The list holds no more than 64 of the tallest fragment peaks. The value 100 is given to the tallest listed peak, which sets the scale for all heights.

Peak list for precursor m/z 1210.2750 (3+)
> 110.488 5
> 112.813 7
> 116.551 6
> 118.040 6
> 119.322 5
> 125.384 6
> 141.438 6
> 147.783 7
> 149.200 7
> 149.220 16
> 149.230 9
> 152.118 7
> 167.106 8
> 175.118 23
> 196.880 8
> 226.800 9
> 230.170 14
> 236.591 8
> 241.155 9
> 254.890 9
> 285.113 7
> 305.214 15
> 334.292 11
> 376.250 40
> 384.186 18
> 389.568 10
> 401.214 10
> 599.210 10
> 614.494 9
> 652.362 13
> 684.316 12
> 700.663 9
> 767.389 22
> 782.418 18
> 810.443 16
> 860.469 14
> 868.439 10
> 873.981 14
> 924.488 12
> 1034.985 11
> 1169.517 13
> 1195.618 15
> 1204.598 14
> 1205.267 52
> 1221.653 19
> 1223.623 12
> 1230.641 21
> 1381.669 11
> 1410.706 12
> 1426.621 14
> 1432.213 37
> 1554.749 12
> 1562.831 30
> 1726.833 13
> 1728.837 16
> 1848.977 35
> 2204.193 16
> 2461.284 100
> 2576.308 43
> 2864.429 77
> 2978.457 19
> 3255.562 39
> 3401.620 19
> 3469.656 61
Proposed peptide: [+304.2071]-AFEDTADDAGELIEERPPFPAATAPLAQPER, probability 0.90
Formula: C154[13C]7H247N39[15N]2O54 | Theoretical neutral mass: 3627.8018 Da | Precursor mass error: +0.4 ppm | Intensity explained: 24% | Protein's organism: Mus musculus | Measured neutral mass: 3627.803 Da
Fragment matches: 175.118 y1, 401.214 y3, 810.443 y7, 1221.653 y12, 1562.831 y15, 924.488 y17^2+, 1230.641 y23^2+, 376.250 b1, 652.362 b3, 767.389 b4, 868.439 b5, 1169.517 b8, 1426.621 b11, 384.186 y3-NH3, 305.214 whole tag

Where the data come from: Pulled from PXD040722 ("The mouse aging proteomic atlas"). Derived from Mus musculus. Recorded for this sample: strain: C57BL/6J; genotype: wild type; mixed in run: ages 6, 15, 24 and 30 months. The proteins underwent trypsin digestion. MS used: Orbitrap Fusion Lumos.